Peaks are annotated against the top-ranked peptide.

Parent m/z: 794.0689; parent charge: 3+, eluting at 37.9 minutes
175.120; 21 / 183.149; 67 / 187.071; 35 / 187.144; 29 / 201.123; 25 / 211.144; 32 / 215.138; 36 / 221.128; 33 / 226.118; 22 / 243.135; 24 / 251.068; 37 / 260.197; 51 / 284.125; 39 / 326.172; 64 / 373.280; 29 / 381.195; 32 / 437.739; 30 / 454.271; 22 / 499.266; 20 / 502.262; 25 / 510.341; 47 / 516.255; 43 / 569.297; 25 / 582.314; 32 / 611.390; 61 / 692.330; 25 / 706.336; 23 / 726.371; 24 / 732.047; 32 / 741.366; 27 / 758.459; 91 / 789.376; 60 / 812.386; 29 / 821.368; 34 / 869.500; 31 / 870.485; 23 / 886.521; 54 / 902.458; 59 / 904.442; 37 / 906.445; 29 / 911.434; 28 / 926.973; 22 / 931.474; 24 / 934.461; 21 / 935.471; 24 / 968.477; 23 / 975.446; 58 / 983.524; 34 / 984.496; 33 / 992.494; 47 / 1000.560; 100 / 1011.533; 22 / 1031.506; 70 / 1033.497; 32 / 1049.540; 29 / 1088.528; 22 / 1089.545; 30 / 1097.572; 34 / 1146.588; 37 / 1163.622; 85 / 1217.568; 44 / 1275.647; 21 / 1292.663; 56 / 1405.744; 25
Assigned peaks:
y2 260.197
y3 373.280
y3++ 187.144
y4 510.341
y5 611.390
y6 758.459
y7 886.521
y8 1000.560
y9 1163.622
y9++ 582.314
y10 1292.663
y11 1405.744
y16++ 992.494
y18++ 1097.572
y18+++ 732.047
b2 187.071
b3 284.125
b8 812.386
b9 975.446
b10 1088.528
b11 1217.568
y8-NH3 983.524
y9-NH3 1146.588
y10-NH3 1275.647
int PI-CO 183.149
int PI 211.144
int LE-CO 215.138
int LE 243.135
int PID 326.172
int FTHI 499.266
int PIDKD 569.297
Putative peptide: DAPIDKDGYLEYNQFTHILK - 99%
Modified residues: none; Formula: C109H162N26O34; Theoretical neutral mass: 2379.1747 Da; Bonds covered: 14 of 19; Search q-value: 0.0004

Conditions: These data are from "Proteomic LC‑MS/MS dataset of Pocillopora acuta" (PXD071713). Species sampled: Pocillopora acuta. The study asks which coral proteins change at the onset of metamorphosis, from swimming planula to the metamorphosis-committed settler (stage 4). Pools of larvae from distinct brooding Pocillopora acuta parent colonies were sampled at both stages to consider maternal carry-over effects. Sample details: material: whole larvae (pool of 10); time: planula larva. The peptides come from proteins digested with trypsin. Peptides were fragmented with HCD and the spectra were recorded on Q Exactive HF.